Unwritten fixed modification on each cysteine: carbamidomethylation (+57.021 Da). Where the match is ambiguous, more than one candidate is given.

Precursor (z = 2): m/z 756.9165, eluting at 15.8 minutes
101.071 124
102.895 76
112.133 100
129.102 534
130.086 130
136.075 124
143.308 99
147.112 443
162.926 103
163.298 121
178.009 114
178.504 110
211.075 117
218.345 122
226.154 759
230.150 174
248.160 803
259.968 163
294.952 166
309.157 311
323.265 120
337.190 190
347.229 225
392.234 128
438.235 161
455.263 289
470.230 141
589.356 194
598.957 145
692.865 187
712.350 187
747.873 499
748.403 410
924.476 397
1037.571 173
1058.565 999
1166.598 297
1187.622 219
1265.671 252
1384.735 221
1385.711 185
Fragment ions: 101.071 (immonium Q), 129.102 (y1-H2O), 130.086 (y1-NH3), 147.112 (y1), 226.154 (b2), 230.150 (y2-H2O), 248.160 (y2), 347.229 (y3), 438.235 (b4-NH3), 455.263 (b4), 589.356 (y5), 692.865 (y13++), 748.403 (prec-NH3++), 924.476 (b9), 1037.571 (b10), 1058.565 (y10), 1166.598 (b11), 1265.671 (b12), 1384.735 (y13)
Candidates:
  KPTQPATAELEVTK | 99%
Modifications: none | Formula: C66H113N17O23 | Theoretical neutral mass: 1511.8195 Da | Precursor error: -0.7 ppm | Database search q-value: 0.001 | Residues whose order the peaks leave open: T3-Q4, P5-E9

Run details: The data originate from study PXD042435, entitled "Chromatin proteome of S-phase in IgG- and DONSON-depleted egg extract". Taxon: Xenopus laevis. The sample: material: egg extract replicating chromatin; fraction: band 04. The enzyme used for digestion was trypsin. Source instrument: Orbitrap Fusion Lumos.